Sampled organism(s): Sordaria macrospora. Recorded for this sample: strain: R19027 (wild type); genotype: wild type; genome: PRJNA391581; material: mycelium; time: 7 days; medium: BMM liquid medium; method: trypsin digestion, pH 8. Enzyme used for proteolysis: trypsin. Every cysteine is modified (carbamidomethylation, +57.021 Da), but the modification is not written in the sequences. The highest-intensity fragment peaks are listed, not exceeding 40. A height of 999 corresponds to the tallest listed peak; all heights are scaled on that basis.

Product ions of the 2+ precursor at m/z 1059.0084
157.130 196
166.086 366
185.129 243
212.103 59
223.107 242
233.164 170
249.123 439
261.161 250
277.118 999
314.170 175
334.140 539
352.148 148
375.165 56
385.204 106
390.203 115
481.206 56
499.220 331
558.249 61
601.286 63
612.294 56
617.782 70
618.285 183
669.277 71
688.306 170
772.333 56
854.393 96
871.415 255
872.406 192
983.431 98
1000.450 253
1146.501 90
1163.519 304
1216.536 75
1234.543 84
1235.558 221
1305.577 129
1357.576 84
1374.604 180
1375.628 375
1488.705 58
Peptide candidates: {"ALEATDGNVEYAASLIFEGF": "99%"}
Modifications: none | Molecular formula: C96H141N21O33 | Error: +1.0 ppm | Bond coverage: 15 of 19 | Protein match: DNA damage-inducible protein 1 (SMACR_01698, A0A8S8ZYK0) | Residues: 427-446
Assigned peaks: 166.086 is y1 +F, 223.107 is y2 +G, 352.148 is y3 +E, 499.220 is y4 +F, 612.294 is y5 +I, 185.129 is b2 +AL, 314.170 is b3 +E, 385.204 is b4 +A, 601.286 is b6 +TD, 772.333 is b8 +GN, 871.415 is b9 +V, 1000.450 is b10 +E, 1163.519 is b11 +Y, 1234.543 is b12 +A, 1305.577 is b13 +A, 334.140 is y3-18, 481.206 is y4-18, 854.393 is b9-17, 983.431 is b10-17, 1146.501 is b11-17, 1216.536 is b12-18, 1374.604 is b14-18, 1375.628 is b14-17, 1488.705 is b15-17, 233.164 is internal IF-28, 249.123 is internal FE-28, 261.161 is internal IF, 277.118 is internal FE, 390.203 is internal IFE